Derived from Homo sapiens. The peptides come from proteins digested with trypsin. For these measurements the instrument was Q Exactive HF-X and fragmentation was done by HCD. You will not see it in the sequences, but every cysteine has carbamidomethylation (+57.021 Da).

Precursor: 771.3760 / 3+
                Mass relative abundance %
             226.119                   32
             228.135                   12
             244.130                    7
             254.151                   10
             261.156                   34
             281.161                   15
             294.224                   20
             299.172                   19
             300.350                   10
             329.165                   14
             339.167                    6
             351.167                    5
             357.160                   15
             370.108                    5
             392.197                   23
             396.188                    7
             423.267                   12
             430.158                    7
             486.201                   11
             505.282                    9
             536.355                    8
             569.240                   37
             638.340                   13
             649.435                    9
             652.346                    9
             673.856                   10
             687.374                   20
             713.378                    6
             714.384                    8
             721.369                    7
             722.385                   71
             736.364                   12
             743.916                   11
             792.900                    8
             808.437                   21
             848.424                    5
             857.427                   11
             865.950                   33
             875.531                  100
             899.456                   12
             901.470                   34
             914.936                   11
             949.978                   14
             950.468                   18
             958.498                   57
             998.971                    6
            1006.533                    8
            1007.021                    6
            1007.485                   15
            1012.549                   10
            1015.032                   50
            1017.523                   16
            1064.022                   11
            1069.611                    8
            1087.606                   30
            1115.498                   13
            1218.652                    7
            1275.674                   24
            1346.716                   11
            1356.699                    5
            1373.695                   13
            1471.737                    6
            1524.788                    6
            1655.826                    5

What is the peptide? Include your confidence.
GQLNADEISLRPAQS(ph)FLMNK
Probability: 99%
Other candidates: none close

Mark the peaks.
228.135 int LN
244.130 y2-NH3
261.156 y2
281.161 b3-H2O
299.172 b3
392.197 y3
396.188 b4-NH3
430.158 int NADE
505.282 y4
652.346 y5
687.374 y12-H3PO4²⁺
721.369 y6-H3PO4
736.364 y12²⁺
743.916 y13-H3PO4²⁺
792.900 y13²⁺
808.437 y14-H3PO4²⁺
848.424 y14-H2O²⁺
857.427 y14²⁺
865.950 y15-H3PO4²⁺
901.470 y16-H3PO4²⁺
914.936 y15²⁺
950.468 y16²⁺
958.498 y17-H3PO4²⁺
998.971 y17-NH3²⁺
1007.485 y17²⁺
1015.032 y18-H3PO4²⁺
1017.523 y9-H3PO4
1064.022 y18²⁺
1115.498 y9
1471.737 y12

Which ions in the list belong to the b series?
b3.

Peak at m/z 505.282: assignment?
m/z 505.282, ion y4, the last 4 residues (LMNK), charge 1+.